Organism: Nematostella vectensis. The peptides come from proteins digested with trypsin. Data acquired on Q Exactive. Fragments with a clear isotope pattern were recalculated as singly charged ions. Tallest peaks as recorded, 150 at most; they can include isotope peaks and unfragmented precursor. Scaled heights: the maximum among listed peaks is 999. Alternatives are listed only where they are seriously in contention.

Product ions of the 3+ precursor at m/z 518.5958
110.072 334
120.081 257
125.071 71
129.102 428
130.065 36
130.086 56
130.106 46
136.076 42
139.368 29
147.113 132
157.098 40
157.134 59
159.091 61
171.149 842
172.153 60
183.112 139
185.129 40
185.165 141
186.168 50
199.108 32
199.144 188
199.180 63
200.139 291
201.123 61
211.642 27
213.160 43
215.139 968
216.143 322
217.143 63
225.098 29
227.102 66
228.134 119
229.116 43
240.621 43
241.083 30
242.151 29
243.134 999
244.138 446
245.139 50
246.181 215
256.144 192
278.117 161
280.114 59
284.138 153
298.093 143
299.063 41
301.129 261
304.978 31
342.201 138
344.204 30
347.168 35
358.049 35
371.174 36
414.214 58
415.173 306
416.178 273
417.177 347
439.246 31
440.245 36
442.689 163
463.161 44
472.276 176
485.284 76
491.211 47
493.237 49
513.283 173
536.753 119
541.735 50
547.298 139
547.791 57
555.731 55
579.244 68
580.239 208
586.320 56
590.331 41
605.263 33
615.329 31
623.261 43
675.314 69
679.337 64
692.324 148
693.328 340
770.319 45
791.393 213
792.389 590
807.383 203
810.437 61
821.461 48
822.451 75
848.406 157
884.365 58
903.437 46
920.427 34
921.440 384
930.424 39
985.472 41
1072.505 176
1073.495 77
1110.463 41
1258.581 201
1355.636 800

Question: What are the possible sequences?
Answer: VVPWSHDFNPEVK
Confidence: confident

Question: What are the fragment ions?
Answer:
- 147.11: y1
- 246.18: y2
- 472.28: y4
- 586.32: y5
- 848.41: y7
- 985.47: y8
- 493.24: y8^2
- 1072.51: y9
- 536.75: y9^2
- 1258.58: y10
- 1355.64: y11
- 199.14: b2
- 129.10: y1-H2O
- 130.09: y1-NH3
- 171.15: a2
- 623.26: int. PWSHD
- 770.32: int. PWSHDF
- 110.07: H immonium
- 120.08: F immonium
- 159.09: W immonium
- 130.11: y1-H2O isotope
- 172.15: a2 isotope

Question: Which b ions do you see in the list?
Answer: b2.

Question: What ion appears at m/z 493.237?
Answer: The m/z 493.237 peak is y8^2, meaning the last 8 residues (HDFNPEVK), charge 2+.